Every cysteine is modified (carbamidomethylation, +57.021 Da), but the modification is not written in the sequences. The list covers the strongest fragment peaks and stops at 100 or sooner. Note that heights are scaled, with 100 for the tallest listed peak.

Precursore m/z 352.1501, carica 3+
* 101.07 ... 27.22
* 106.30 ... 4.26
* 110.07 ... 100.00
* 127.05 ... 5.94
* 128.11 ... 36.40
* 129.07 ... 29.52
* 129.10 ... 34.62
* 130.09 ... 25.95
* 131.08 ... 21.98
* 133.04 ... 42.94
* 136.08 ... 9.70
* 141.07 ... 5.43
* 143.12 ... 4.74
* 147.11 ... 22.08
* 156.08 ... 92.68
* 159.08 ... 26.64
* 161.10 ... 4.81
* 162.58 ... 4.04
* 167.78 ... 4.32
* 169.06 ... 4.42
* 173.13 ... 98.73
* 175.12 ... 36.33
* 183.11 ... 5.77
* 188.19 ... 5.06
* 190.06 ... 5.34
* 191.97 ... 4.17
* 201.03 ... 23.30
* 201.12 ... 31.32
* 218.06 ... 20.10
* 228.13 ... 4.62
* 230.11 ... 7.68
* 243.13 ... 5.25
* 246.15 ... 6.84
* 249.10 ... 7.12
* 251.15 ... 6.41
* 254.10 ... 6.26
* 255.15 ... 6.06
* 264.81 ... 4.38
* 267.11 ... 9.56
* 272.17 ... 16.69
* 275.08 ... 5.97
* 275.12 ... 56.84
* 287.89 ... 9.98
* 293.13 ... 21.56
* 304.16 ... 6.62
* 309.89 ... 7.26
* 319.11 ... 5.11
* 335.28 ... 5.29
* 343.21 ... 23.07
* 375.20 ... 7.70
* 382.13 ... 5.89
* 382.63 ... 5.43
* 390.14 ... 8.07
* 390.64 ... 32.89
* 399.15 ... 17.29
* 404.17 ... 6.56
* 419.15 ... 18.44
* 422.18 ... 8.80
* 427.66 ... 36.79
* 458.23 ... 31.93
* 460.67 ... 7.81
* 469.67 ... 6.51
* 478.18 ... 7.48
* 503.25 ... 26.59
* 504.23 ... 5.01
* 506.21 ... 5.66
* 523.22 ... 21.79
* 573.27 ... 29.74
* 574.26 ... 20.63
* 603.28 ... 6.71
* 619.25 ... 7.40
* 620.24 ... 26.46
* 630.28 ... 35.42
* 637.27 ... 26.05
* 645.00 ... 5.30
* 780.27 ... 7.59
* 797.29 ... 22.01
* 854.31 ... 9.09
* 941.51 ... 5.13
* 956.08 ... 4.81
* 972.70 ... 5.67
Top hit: VTGCNTEHH
Assignment confidence: 99%
Mods: only the fixed ones
Elemental formula: C41H63N15O16S
Mass error: -1.3 ppm
Explained intensity: 57%
Precursor neutral mass: 1053.428 Da
Labelled peaks:
110.07: imm H
173.13: a2+
156.08: y1+
275.12: y2-H2O+
133.04: imm C(cam)
427.66: y7++
390.64: y6-NH3++
201.12: b2+
159.08: TG internal
620.24: y5-NH3+
637.27: y5+
797.29: y6+
131.08: TG-CO internal
523.22: y4+
293.13: y2+
218.06: GC internal
419.15: y7-NH3++
399.15: y6++
267.11: EH internal
854.31: y7+
422.18: y3+
390.14: y6-H2O++
780.27: y6-NH3+
478.18: y8++
619.25: y5-H2O+
249.10: EH-H2O internal
404.17: y3-H2O+
469.67: y8-NH3++
275.08: CN internal
183.11: b2-H2O+
141.07: TG-H2O internal
190.06: GC-CO internal
319.11: TGC internal

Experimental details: The sample is from Homo sapiens. Fragmentation used: HCD.